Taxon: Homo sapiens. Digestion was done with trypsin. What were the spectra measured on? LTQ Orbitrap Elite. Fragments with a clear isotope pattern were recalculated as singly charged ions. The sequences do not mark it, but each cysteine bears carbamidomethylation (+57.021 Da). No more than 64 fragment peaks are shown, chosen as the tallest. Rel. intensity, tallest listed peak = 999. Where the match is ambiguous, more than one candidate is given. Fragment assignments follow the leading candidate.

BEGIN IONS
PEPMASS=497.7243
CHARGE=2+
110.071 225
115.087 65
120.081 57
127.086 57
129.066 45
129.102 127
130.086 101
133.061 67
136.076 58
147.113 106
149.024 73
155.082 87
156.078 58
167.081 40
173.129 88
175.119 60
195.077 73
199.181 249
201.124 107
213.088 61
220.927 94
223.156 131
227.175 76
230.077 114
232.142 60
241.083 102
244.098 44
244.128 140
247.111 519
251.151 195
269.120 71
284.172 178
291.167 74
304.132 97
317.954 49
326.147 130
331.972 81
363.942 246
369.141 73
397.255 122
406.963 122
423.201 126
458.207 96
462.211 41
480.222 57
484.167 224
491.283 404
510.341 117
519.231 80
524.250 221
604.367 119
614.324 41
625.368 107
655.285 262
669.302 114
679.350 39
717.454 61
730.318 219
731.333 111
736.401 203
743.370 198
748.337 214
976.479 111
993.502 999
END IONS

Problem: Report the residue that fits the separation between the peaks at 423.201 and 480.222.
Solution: The residue mass of glycine (G) is 57.021, which matches the gap of 57.021.

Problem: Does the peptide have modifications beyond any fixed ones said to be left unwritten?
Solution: No, none to report.

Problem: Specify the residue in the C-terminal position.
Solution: The residue is methionine (M).

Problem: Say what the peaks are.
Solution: y2+ +PM = 247.111, y3+ +G = 304.132, y5+ +PG = 458.207, y8+ +PGG = 669.302, b5+ = 326.147, b6+ +P = 423.201, b7+ +G = 480.222, b11+ = 748.337, b7-H2O+ = 462.211, b8-H2O+ = 519.231

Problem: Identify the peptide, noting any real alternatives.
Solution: GGPGGPGGPGGPM
Assignment confidence: 99%
Also possible: none

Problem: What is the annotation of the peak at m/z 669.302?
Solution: m/z 669.302: y8+, the last 8 residues (PGGPGGPM), charge 1+.

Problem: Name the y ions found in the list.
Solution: y2, y3, y5 and y8.